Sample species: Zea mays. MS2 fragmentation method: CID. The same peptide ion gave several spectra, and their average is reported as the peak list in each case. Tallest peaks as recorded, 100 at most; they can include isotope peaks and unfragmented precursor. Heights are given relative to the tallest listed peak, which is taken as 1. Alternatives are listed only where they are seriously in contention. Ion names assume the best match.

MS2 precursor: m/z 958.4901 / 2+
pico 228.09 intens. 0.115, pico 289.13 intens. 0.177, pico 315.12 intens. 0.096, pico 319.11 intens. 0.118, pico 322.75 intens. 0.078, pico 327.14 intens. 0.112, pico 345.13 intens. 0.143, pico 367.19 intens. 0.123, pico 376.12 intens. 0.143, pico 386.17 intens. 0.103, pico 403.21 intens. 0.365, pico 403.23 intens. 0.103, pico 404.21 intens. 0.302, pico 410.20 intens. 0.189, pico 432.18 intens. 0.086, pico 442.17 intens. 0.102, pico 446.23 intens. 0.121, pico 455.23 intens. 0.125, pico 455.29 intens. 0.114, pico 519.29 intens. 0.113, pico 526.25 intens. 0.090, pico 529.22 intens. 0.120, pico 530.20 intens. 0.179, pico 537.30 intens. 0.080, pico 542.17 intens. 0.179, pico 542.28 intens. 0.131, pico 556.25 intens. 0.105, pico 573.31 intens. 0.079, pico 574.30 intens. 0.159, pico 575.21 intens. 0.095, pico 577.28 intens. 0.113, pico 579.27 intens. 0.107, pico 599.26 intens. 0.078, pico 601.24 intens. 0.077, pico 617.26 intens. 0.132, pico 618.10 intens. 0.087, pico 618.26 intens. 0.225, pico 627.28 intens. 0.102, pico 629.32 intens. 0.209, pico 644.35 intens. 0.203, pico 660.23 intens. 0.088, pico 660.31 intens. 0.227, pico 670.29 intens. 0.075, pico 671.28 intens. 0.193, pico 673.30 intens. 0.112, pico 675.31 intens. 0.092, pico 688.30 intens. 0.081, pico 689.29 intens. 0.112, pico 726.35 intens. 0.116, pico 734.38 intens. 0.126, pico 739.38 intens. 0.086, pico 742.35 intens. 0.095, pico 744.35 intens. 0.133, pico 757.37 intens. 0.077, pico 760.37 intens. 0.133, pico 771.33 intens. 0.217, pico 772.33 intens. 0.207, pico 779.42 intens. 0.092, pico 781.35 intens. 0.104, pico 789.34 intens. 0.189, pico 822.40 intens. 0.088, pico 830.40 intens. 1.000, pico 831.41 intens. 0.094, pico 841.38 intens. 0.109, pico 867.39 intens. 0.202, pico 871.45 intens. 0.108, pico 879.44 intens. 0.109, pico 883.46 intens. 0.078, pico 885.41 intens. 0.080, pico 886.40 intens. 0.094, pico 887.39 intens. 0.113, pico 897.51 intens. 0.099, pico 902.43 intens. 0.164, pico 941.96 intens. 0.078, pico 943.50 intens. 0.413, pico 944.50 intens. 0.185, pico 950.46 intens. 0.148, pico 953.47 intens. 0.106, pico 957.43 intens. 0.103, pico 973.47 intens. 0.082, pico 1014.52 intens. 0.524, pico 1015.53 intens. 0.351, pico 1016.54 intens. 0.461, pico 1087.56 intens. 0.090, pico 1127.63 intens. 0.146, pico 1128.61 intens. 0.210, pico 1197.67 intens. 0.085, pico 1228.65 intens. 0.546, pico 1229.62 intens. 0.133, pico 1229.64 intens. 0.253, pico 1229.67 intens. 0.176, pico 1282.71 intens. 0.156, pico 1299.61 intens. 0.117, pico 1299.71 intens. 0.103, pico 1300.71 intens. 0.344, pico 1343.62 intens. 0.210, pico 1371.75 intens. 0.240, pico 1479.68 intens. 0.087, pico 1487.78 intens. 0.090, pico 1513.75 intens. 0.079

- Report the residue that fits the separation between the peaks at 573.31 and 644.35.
  Subtraction gives 71.04, which matches the residue mass of alanine (A) (71.04).

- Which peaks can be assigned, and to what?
  y8 = 830.40, y12 = 1228.65, y10 = 1014.52, y9 = 943.50, y3 = 403.21, y10 iso1 = 1015.53, y12 iso1 = 1229.64, a7 = 660.31, b8-H2O = 771.33, b14 = 1343.62, b8-H2O iso1 = 772.33, y6 = 644.35, b7-NH3 = 671.28, b8 = 789.34, y9 iso1 = 944.50, y2-NH3 = 289.13, y12 iso1 = 1229.67, b9 = 902.43, y13-NH3 = 1282.71, y11 = 1127.63, b6 = 617.26, y15-NH3++ = 734.38, b5-NH3 = 529.22, b3 = 319.11, y17++ = 879.44, y3-NH3 = 386.17, y13 = 1299.71, int(ADAG) = 315.12, y7-NH3 = 742.35, y8 iso1 = 831.41, b4 = 432.18, b10 = 973.47, b7 = 688.30, b9-NH3 = 885.41, y5 = 573.31, b16 = 1513.75, b6-H2O = 599.26, b7-H2O = 670.29

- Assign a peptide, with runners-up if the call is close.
  SAC(+57.02)INAATLALADAGIPMR (0.99)

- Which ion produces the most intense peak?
  Ion: y8. m/z: 830.40. Corresponds to the last 8 residues (ADAGIPMR), charge 1+.

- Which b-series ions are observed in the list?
  b3, b4, b6, b7, b8, b9, b10, b14 and b16.

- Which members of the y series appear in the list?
  y3, y5, y6, y8, y9, y10, y11, y12, y13 and y17.